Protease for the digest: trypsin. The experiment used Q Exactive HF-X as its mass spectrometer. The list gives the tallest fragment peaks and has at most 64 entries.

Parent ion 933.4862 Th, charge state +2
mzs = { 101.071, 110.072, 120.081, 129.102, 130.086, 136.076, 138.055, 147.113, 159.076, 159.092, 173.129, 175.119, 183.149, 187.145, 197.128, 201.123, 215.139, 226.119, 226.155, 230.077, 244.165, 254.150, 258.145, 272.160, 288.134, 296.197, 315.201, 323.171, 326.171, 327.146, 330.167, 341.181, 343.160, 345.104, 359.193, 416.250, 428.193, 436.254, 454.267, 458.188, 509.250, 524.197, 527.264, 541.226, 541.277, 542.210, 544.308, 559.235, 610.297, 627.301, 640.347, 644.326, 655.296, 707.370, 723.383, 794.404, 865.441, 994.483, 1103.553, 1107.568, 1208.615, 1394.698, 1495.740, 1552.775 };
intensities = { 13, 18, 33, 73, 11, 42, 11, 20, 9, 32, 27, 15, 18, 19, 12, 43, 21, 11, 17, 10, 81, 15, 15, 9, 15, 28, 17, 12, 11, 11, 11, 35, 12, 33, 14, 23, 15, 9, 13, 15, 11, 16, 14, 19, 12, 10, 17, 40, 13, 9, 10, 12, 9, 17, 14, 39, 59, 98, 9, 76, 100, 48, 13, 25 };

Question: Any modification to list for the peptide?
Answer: No modification to report.

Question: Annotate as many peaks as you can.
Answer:
  147.113 y1
  244.165 y2
  315.201 y3
  416.250 y4
  544.308 y5
  707.370 y6
  794.404 y7
  865.441 y8
  994.483 y9
  1107.568 y10
  1208.615 y11
  1394.698 y12
  1495.740 y13
  1552.775 y14
  201.123 b2
  129.102 y1-H2O
  130.086 y1-NH3
  226.155 y2-H2O
  296.197 b3-H2O
  454.267 b5-H2O
  640.347 b6-H2O
  173.129 a2
  159.076 internal GT
  187.145 internal TI-CO
  197.128 internal TI-H2O
  215.139 internal TI
  254.150 internal IGT-H2O
  258.145 internal SIG
  272.160 internal IGT
  288.134 internal TW
  359.193 internal SIGT
  101.071 immonium Q
  136.076 immonium Y
  159.092 immonium W

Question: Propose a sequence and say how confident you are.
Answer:
1. ISIGTWTIEASYQTAPK | very high, 99%

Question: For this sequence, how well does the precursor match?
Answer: The calculated m/z comes out at 933.4858, for an error of +0.4 ppm.

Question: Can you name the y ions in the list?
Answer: y1, y2, y3, y4, y5, y6, y7, y8, y9, y10, y11, y12, y13 and y14.

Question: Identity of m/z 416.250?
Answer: The ion y4 gives the peak at m/z 416.250; it corresponds to the last 4 residues (TAPK), charge 1+.

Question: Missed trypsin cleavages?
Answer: None were missed.